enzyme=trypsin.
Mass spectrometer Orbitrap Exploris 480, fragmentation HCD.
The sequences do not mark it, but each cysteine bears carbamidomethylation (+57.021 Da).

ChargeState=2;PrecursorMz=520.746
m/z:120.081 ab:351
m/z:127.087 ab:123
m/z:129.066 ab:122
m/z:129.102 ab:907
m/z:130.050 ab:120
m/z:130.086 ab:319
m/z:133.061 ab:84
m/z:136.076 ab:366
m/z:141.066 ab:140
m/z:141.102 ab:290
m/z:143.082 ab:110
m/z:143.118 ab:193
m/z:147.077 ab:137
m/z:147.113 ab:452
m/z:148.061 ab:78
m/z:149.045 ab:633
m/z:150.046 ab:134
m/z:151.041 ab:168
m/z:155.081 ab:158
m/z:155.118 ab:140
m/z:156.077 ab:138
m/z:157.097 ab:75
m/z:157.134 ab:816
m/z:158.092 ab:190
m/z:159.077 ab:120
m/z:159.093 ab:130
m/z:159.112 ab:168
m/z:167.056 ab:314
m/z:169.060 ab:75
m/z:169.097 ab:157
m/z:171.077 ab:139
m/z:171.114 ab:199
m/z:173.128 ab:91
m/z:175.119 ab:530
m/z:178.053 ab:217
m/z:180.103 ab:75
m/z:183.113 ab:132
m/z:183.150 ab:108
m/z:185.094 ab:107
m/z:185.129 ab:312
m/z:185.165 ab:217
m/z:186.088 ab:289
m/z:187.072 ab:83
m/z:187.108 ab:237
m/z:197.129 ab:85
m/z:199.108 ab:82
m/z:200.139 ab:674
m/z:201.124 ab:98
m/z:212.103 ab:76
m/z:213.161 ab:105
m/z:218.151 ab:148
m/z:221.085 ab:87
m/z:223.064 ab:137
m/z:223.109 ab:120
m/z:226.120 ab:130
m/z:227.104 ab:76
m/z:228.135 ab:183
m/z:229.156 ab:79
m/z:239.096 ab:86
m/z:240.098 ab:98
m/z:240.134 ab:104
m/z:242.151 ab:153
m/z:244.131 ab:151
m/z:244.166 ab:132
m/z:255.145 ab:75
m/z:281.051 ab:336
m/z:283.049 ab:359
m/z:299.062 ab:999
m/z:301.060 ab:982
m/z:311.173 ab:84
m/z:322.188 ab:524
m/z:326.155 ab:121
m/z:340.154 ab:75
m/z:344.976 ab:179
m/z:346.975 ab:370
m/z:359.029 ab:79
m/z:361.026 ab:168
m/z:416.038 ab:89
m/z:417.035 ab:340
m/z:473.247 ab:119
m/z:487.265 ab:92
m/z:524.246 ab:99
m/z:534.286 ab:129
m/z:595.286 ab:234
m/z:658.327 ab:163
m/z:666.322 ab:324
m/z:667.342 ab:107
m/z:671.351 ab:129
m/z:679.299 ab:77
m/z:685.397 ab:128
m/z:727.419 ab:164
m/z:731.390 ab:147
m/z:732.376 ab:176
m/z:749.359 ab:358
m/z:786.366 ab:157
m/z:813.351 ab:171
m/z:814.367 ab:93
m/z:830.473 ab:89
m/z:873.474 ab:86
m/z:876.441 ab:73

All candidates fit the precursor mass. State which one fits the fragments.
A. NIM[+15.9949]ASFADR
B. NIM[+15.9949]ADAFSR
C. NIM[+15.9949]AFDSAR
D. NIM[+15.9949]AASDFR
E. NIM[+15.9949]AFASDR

Option D.

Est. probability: 0.99
Ions assigned:
- 175.12: y1
- 322.19: y2
- 524.25: y4
- 595.29: y5
- 666.32: y6
- 813.35: y7
- 228.14: b2
- 158.09: y1-NH3
- 749.36: y7-CH4SO
- 311.17: b3-CH4SO
- 200.14: a2
- 120.08: F immonium